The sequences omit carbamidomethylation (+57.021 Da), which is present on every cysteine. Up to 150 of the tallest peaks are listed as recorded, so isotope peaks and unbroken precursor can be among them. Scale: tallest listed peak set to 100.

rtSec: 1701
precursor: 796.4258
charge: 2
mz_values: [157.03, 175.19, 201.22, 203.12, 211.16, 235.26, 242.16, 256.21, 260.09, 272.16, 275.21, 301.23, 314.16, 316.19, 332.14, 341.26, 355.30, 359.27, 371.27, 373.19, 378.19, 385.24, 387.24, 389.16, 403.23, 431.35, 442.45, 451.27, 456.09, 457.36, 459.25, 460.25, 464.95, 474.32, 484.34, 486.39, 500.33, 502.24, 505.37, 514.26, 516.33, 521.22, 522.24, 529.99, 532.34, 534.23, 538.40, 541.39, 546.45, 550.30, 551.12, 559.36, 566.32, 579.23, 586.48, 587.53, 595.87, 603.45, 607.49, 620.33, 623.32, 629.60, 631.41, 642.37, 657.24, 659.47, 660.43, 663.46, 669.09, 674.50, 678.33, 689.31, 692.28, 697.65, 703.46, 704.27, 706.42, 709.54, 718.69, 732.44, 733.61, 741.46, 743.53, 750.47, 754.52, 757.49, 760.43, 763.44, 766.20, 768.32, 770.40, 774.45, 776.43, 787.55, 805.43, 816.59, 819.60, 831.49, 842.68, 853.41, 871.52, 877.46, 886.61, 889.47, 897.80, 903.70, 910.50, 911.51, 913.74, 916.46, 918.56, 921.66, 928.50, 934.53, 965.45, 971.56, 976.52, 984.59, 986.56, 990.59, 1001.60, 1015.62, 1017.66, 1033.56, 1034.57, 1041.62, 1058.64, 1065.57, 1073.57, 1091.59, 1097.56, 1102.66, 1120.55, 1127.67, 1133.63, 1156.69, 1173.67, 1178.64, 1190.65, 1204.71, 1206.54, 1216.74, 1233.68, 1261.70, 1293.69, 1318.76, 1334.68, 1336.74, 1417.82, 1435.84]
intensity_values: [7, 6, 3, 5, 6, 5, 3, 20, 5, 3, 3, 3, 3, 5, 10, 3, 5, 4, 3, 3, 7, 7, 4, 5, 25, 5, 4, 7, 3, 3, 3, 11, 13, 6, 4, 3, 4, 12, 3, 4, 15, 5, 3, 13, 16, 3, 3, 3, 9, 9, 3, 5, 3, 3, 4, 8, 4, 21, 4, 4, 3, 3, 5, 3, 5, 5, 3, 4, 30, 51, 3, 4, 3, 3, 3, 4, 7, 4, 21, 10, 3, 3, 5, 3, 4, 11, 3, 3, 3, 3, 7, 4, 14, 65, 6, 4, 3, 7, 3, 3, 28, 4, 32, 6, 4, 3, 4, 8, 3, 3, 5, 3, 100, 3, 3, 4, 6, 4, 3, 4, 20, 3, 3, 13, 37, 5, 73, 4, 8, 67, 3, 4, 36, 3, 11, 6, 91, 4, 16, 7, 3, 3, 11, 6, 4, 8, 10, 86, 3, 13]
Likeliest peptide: GVVYDGDVIAATQKR (confidence 99%)
Bonds covered: 12 of 14; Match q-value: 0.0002; Neutral mass: 1590.837 Da; Order taken from the database: G1-V2, Q13-K14
Annotation: 175.19 [y1] | 256.21 [b3] | 431.35 [y3] | 516.33 [b5-H2O] | 529.99 [y10(2+)] | 532.34 [y4] | 534.23 [b5] | 587.53 [y11(2+)] | 603.45 [y5] | 669.09 [y12(2+)] | 674.50 [y6] | 706.42 [b7] | 718.69 [y13(2+)] | 805.43 [b8] | 886.61 [y8] | 918.56 [b9] | 971.56 [b10-H2O] | 984.59 [y9-NH3] | 1001.60 [y9] | 1041.62 [y10-NH3] | 1058.64 [y10] | 1133.63 [a12] | 1156.69 [y11-NH3] | 1173.67 [y11] | 1318.76 [y12-H2O] | 1336.74 [y12] | 1435.84 [y13]

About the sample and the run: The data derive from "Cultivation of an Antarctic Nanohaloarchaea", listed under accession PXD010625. Conditions of this sample: run type: fraction series; organism: Candidatus Nanohaloarchaeum antarcticus with Halorubrum lacusprofundi (enrichment co-culture); material: cells (whole cell protein extract); extract: SDS-PAGE gel slice, in-gel trypsin digest; fraction: gel slice 52-95 kDa. Proteolytic enzyme: trypsin. Instrument of acquisition: Orbitrap Fusion Lumos. Fragments were measured at unit resolution, so match them within 0.5 m/z.